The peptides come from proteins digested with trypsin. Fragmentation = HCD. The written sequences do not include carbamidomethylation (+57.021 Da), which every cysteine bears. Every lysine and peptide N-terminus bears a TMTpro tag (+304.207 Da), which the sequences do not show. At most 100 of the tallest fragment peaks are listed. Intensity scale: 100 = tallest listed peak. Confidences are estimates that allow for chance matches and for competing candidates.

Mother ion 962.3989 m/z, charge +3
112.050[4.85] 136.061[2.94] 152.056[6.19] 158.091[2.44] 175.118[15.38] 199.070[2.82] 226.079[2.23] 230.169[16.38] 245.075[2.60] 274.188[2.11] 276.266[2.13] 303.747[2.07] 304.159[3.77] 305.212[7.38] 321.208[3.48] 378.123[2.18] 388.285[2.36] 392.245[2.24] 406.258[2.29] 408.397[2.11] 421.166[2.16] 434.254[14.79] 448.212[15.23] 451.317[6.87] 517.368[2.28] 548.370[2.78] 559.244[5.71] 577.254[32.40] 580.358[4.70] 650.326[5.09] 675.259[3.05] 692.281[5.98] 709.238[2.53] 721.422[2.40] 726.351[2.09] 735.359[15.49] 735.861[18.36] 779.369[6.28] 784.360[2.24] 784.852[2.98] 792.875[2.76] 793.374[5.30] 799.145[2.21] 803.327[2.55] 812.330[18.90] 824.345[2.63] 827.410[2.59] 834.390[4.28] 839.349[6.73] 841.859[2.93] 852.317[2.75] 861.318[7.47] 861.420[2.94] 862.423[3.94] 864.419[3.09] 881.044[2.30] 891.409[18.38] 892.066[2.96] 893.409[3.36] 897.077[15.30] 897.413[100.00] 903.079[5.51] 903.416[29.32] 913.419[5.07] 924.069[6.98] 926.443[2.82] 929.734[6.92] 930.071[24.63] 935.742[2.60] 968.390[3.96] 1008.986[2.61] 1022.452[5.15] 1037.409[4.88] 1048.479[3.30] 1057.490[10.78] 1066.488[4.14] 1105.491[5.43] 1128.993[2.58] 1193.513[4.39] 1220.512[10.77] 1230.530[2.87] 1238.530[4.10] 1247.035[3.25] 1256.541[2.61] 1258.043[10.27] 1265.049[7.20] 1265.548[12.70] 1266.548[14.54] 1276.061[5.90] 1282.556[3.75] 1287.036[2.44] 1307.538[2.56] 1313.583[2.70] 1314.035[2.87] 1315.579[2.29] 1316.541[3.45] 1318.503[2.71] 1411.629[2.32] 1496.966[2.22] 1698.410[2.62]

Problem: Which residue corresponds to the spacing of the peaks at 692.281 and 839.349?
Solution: The spacing comes out at 147.068. That corresponds to phenylalanine (F), residue mass 147.068.

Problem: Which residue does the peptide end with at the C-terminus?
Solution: That is arginine (R).

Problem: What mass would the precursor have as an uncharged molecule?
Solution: Using (m/z − 1.00728) × 3, the mass is 2884.175 Da.

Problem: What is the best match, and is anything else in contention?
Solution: ESEENET[Phospho]DKS[Phospho]EFDEGSER
Confidence in the match: secure

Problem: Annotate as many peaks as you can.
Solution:
577.254: y5
735.861: y10-H3PO4++ iso1
735.359: y10-H3PO4++
175.118: y1
448.212: y4
434.254: b1
1220.512: b8-H3PO4
305.212: whole tag
929.734: parent-H3PO4+++
839.349: y7
779.369: b4
692.281: y6
559.244: y5-H2O
1105.491: b7-H3PO4
1022.452: b6
650.326: b3
1037.409: y9-H3PO4
968.390: y8
304.159: y2
893.409: b5
675.259: y6-NH3
841.859: y11++
792.875: y11-H3PO4++
1318.503: b8
158.091: y1-NH3
406.258: a1

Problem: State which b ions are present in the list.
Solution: b1, b3, b4, b5, b6 and b8.

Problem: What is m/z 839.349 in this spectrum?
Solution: m/z 839.349 is identified as y7, representing the last 7 residues (FDEGSER), charge 1+.

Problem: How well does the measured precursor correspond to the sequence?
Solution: Calc. m/z 962.4013, error -2.5 ppm.

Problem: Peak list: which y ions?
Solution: y1, y2, y4, y5, y6, y7, y8 and y11.